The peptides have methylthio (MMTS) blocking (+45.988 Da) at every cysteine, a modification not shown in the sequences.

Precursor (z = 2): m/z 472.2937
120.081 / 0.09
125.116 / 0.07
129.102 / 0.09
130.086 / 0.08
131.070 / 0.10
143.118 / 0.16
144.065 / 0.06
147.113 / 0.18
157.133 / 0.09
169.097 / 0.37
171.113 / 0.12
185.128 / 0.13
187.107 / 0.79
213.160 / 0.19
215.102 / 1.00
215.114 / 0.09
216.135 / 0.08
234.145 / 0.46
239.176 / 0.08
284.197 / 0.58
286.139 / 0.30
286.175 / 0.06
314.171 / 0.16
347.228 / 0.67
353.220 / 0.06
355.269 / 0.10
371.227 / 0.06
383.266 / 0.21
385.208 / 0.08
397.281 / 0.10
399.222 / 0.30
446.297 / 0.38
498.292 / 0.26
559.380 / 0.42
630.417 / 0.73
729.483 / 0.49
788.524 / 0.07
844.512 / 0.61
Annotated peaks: {"y1-H2O+": 129.102, "y1-NH3+": 130.086, "int(VA-CO)": 143.118, "y1+": 147.113, "int(AL-CO)": 157.133, "int(VA)": 171.113, "int(AL)": 185.128, "a2+": 187.107, "int(LV)": 213.160, "b2+": 215.102, "y2-H2O+": 216.135, "y2+": 234.145, "int(VAL)": 284.197, "int(DVA)": 286.139, "a3+": 286.175, "b3+": 314.171, "y3+": 347.228, "int(VALV)": 383.266, "b4+": 385.208, "int(ALVL)": 397.281, "int(DVAL)": 399.222, "y4+": 446.297, "b5+": 498.292, "y5+": 559.380, "y6+": 630.417, "y7+": 729.483, "y8+": 844.512}
Best hit: VDVALVLSK
Estimated probability: 99%
Modified residues: none
Elemental formula: C43H78N10O13
Intensity explained: 88%
Cleavages seen: 8 of 8
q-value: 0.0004

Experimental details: Sample species: Marchantia polymorpha. The peptides come from proteins digested with trypsin. Recorded with HCD fragmentation (instrument: Orbitrap Exploris 480).